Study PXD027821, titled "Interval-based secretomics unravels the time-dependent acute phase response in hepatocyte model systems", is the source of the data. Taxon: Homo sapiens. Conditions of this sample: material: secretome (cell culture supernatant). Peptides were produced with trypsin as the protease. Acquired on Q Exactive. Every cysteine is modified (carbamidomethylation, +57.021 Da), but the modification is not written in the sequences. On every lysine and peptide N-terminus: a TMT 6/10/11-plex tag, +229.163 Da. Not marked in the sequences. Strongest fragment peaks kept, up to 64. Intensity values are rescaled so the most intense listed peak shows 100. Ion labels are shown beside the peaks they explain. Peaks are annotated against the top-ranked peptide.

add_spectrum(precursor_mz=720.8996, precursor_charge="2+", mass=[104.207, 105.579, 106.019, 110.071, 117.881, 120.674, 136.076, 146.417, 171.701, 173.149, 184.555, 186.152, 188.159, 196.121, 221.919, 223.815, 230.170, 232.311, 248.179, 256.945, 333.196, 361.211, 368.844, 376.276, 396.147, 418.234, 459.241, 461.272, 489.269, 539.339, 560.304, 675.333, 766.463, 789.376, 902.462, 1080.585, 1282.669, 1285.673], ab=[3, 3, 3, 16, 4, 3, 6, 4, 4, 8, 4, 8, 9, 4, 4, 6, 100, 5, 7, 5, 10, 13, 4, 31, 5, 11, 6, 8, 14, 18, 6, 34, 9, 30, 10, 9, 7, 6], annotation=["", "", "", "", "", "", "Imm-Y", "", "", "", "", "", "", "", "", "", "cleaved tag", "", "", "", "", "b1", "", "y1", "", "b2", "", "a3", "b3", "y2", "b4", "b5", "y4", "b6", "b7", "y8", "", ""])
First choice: MGAADNIYK, 99%
PTMs: only the fixed ones | Elemental formula: C58[13C]8H107N13[15N]2O18S | Neutral mass: 1439.785 Da | Residues the ladder does not order: none